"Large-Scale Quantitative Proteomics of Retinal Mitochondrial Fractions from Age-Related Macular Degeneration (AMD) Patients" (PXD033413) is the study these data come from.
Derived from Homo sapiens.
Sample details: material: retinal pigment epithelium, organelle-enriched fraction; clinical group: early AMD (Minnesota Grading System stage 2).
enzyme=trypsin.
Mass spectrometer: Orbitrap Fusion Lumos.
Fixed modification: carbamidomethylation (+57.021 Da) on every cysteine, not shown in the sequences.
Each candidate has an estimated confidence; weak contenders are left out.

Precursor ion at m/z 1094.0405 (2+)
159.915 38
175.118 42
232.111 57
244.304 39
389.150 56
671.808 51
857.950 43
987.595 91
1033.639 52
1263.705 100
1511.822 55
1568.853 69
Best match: CVEETGTFFEPTLAALFVR
Estimated confidence: 0.90
Modifications: only the fixed ones
Molecular formula: C100H151N23O30S
Calculated monoisotopic mass: 2186.0718 Da
Intensity explained: 68%
Bonds covered: 6 of 18
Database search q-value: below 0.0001
Protein's organism: Homo sapiens
Neutral mass: 2186.066 Da
Fragment matches:
159.915 38 ?
175.118 42 y1
232.111 57 a2
244.304 39 ?
389.150 56 b3
671.808 51 ?
857.950 43 ?
987.595 91 y9
1033.639 52 ?
1263.705 100 y11
1511.822 55 y13
1568.853 69 y14